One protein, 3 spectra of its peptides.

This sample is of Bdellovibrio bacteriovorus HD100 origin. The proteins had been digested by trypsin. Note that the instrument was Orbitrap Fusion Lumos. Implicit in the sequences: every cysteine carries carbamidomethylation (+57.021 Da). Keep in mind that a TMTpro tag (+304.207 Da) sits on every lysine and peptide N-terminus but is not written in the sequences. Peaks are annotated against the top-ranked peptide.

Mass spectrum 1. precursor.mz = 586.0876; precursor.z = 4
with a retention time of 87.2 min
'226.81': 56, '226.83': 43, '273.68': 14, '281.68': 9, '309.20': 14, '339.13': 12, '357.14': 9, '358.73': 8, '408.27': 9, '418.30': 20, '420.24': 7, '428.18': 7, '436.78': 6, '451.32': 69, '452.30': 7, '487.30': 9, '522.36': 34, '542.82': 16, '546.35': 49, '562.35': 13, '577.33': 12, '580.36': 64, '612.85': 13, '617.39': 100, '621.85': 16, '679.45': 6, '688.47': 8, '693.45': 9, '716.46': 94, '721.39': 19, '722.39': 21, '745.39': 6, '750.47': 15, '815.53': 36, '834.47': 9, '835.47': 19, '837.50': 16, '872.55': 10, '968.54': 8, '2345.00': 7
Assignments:
451.32  y1
580.36  y2
693.45  y3
750.47  y4
837.50  y5
968.54  y6
418.30  b1
546.35  b2
617.39  b3
716.46  b4
815.53  b5
872.55  b6
562.35  y2-18
281.68  y2-18^2+
688.47  a4
Rank 1: IQAVVGTESAIMSGIEK (0.99)

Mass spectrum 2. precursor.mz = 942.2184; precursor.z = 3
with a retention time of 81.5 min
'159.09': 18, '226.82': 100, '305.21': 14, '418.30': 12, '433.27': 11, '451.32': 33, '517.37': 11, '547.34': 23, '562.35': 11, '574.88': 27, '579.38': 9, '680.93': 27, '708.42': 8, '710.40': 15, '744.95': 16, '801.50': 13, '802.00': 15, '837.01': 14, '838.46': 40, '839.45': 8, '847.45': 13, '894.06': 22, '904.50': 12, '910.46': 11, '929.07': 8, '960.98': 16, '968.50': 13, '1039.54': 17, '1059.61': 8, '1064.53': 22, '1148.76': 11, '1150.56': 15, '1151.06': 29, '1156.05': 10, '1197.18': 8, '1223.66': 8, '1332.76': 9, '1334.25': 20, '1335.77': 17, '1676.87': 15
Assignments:
451.32  y1
579.38  y2
708.42  y3
968.50  y5
1039.54  y6
1223.66  y8
1676.87  y12
433.27  b1
1148.76  b5
574.88  b5^2+
680.93  b7^2+
744.95  b8^2+
801.50  b9^2+
837.01  b10^2+
929.07  b12^2+
562.35  y2-17
305.21  whole tag
802.00  b9^2+ iso1
Rank 1: QGLLKPDQLALAMEEQK (0.99)

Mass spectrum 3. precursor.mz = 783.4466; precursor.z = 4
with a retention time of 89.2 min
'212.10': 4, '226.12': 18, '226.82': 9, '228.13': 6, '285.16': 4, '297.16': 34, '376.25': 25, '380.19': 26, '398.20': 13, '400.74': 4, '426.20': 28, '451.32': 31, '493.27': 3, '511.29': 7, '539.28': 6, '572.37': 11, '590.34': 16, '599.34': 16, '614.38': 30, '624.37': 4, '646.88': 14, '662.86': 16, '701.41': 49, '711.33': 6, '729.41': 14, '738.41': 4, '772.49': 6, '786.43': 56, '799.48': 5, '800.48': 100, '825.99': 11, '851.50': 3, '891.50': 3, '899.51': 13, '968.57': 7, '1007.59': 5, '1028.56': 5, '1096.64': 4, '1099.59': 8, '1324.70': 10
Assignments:
451.32  y1
614.38  y2
729.41  y3
786.43  y4
899.51  y5
1028.56  y6
1099.59  y7
1324.70  y9
662.86  y9^2+
376.25  b1
572.37  b3
701.41  b4
800.48  b5
968.57  b7
1096.64  b8
772.49  a5
226.12  internal PQ
228.13  internal LN
285.16  internal NLG
297.16  internal PAQ
398.20  internal PAQT
426.20  internal PQAE
511.29  internal PAQTL
539.28  internal PQAEI
624.37  internal PAQTLL
Rank 1: APVEVPAQTLLNLGVPQAEIGDYK (0.99)

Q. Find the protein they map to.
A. Type IV pilus biogenesis protein PilB (pilB, Q6MMW4).

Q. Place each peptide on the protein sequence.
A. QGLLKPDQLALAMEEQK (13-29), IQAVVGTESAIMSGIEK (122-138), APVEVPAQTLLNLGVPQAEIGDYK (461-484).

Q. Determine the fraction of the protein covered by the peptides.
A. Coverage by residue: 58 of 566 (10%).